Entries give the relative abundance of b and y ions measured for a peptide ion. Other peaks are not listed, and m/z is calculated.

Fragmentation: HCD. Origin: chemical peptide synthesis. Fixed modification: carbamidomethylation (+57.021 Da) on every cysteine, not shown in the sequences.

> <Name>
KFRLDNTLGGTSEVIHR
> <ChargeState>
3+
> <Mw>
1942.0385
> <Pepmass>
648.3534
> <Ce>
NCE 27
1) 175.119[250] (y1)
2) 312.178[125] (y2)
3) 421.230[125] (y7^2+)
4) 425.262[187] (y3)
5) 438.240[312] (b7^2+)
6) 449.741[125] (y8^2+)
7) 478.251[187] (y9^2+)
8) 494.782[624] (b8^2+)
9) 523.293[125] (b9^2+)
10) 524.330[125] (y4)
11) 534.793[125] (y10^2+)
12) 602.328[187] (b11^2+)
13) 642.339[812] (y12^2+)
14) 653.373[125] (y5)
15) 660.383[62] (b5)
16) 710.365[62] (b13^2+)
17) 740.405[312] (y6)
18) 759.899[62] (b14^2+)
19) 841.453[125] (y7)
20) 875.473[187] (b7)
21) 898.474[250] (y8)
22) 907.979[125] (y16^2+)
23) 955.496[999] (y9)
24) 988.557[125] (b8)
25) 1068.580[125] (y10)

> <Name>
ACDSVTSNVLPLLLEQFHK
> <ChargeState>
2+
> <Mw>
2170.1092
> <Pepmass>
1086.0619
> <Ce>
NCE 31
1) 147.113[20] (y1)
2) 232.075[210] (b2)
3) 284.172[90] (y2)
4) 347.102[140] (b3)
5) 431.240[70] (y3)
6) 434.134[190] (b4)
7) 533.202[80] (b5)
8) 559.299[90] (y4)
9) 634.250[70] (b6)
10) 688.341[150] (y5)
11) 801.425[180] (y6)
12) 835.325[50] (b8)
13) 914.509[100] (y7)
14) 934.393[160] (b9)
15) 1027.594[30] (y8)
16) 1124.646[999] (y9)
17) 1237.730[430] (y10)
18) 1336.799[120] (y11)
19) 1450.842[90] (y12)
20) 1537.874[170] (y13)
21) 1638.921[220] (y14)
22) 1737.990[20] (y15)

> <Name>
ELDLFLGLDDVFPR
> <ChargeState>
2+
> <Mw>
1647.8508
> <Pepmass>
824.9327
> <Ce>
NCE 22
1) 175.119[154] (y1)
2) 272.172[230] (y2)
3) 358.161[230] (b3)
4) 419.240[154] (y3)
5) 471.245[154] (b4)
6) 518.309[154] (y4)
7) 618.313[307] (b5)
8) 731.397[384] (b6)
9) 748.362[461] (y6)
10) 788.419[154] (b7)
11) 861.446[154] (y7)
12) 901.503[154] (b8)
13) 918.468[999] (y8)
14) 1031.552[615] (y9)
15) 1178.620[384] (y10)
16) 1377.694[154] (b12)
17) 1406.731[307] (y12)

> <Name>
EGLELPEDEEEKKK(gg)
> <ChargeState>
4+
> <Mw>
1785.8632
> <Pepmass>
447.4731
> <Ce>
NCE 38
1) 187.071[829] (b2)
2) 261.156[819] (y1)
3) 300.155[899] (b3)
4) 389.251[999] (y2)
5) 415.870[70] (y9^3+)
6) 429.198[589] (b4)
7) 452.740[130] (y6^2+)
8) 510.254[350] (y7^2+)
9) 517.346[659] (y3)
10) 574.775[250] (y8^2+)
11) 623.302[689] (y9^2+)
12) 646.388[400] (y4)
13) 775.431[360] (y5)
14) 904.473[220] (y6)
15) 1019.500[519] (y7)
16) 1148.543[240] (y8)

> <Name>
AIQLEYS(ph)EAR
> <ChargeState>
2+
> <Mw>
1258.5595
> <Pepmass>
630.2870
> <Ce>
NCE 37
1) 175.119[649] (y1)
2) 185.128[699] (b2)
3) 246.156[999] (y2)
4) 313.187[769] (b3)
5) 375.199[220] (y3)
6) 542.197[170] (y4)
7) 705.260[80] (y5)
8) 947.387[200] (y7)

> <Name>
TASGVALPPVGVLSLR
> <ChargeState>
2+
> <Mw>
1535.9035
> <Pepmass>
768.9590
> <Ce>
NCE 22
1) 317.146[10] (b4)
2) 416.214[70] (b5)
3) 469.295[40] (y9^2+)
4) 487.251[100] (b6)
5) 600.335[320] (b7)
6) 644.409[20] (y6)
7) 682.917[10] (y14^2+)
8) 840.530[20] (y8)
9) 937.583[999] (y9)
10) 1050.667[120] (y10)
11) 1121.704[180] (y11)
12) 1220.772[10] (y12)

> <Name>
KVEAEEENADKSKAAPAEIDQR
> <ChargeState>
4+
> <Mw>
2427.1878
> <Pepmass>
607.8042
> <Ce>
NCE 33
1) 175.119[70] (y1)
2) 228.171[60] (b2)
3) 266.148[30] (y4^2+)
4) 303.178[999] (y2)
5) 357.213[50] (b3)
6) 414.714[390] (y7^2+)
7) 418.204[140] (y3)
8) 428.250[30] (b4)
9) 450.233[20] (y8^2+)
10) 531.289[130] (y4)
11) 534.265[10] (b15^3+)
12) 538.613[10] (y15^3+)
13) 557.293[50] (b5)
14) 593.315[20] (y11^2+)
15) 657.362[20] (y12^2+)
16) 660.331[130] (y5)
17) 686.336[40] (b6)
18) 691.335[10] (y19^3+)
19) 709.346[20] (b20^3+)
20) 714.876[30] (y13^2+)
21) 731.368[120] (y6)
22) 734.349[20] (y20^3+)
23) 750.394[20] (y14^2+)
24) 765.376[10] (b14^2+)
25) 767.372[20] (y21^3+)
26) 800.894[50] (b15^2+)
27) 807.416[20] (y15^2+)
28) 815.378[30] (b7)
29) 828.421[150] (y7)
30) 871.937[10] (y16^2+)
31) 899.458[30] (y8)
32) 929.421[10] (b8)
33) 936.458[20] (y17^2+)
34) 949.461[20] (b18^2+)
35) 970.495[20] (y9)